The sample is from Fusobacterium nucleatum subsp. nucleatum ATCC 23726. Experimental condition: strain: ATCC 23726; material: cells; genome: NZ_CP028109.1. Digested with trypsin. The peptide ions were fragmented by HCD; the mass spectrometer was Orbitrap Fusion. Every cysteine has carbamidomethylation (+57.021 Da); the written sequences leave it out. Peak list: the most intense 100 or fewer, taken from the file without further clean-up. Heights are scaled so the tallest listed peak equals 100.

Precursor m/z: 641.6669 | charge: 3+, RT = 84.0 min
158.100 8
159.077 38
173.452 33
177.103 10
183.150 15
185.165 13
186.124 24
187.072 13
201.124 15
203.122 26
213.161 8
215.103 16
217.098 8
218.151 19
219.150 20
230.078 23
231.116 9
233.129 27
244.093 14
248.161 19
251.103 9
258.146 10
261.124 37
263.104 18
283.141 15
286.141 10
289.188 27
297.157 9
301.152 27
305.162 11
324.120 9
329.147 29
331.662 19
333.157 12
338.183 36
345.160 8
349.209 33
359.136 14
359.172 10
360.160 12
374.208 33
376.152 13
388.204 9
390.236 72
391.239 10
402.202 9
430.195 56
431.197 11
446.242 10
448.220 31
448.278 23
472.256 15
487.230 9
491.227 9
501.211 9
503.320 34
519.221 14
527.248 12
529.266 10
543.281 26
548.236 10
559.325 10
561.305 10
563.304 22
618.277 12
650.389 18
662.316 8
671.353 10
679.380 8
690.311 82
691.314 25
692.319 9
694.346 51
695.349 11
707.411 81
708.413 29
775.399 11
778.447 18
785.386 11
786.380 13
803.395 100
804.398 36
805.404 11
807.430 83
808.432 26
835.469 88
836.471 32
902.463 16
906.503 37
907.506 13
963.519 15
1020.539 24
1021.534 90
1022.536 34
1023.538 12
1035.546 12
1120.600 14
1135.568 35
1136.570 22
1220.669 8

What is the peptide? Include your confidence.
GKEDPYLVN[Deamidated]AGAGFITAAK (0.99)

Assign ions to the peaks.
803.395 b7, 1021.534 y11, 835.469 y9, 690.311 b6, 707.411 y7, 390.236 y4, 430.195 b4, 159.077 internal-N[Deamidated]A-CO, 906.503 y10, 261.124 internal-PY, 804.398 b7 isotope, 503.320 y5, 1022.536 y11 isotope, 374.208 internal-PYL, 836.471 y9 isotope, 708.413 y7 isotope, 289.188 y3, 233.129 internal-PY-CO, 691.314 b6 isotope, 186.124 b2, 218.151 y2, 778.447 y8, 650.389 y6, 215.103 internal-VN[Deamidated], 902.463 b8, 201.124 y2-NH3, 1120.600 y12, 244.093 internal-N[Deamidated]AG, 185.165 internal-LV-CO, 376.152 internal-DPY, 907.506 y10 isotope, 187.072 internal-N[Deamidated]A, 1023.538 y11 2nd isotope, 333.157 internal-GAGF, 527.248 b5, 785.386 b7-H2O, 805.404 b7 2nd isotope, 431.197 b4 isotope, 775.399 a7, 391.239 y4 isotope, 258.146 internal-KE, 286.141 internal-VN[Deamidated]A, 692.319 b6 2nd isotope, 402.202 b7 2+, 297.157 b3-H2O, 213.161 internal-LV, 662.316 a6

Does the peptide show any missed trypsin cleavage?
1; cleavage was missed after K2.

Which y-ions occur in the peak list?
y2, y3, y4, y5, y6, y7, y8, y9, y10, y11 and y12.

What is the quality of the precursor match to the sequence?
The computed m/z is 641.6668; the error is therefore +0.2 ppm.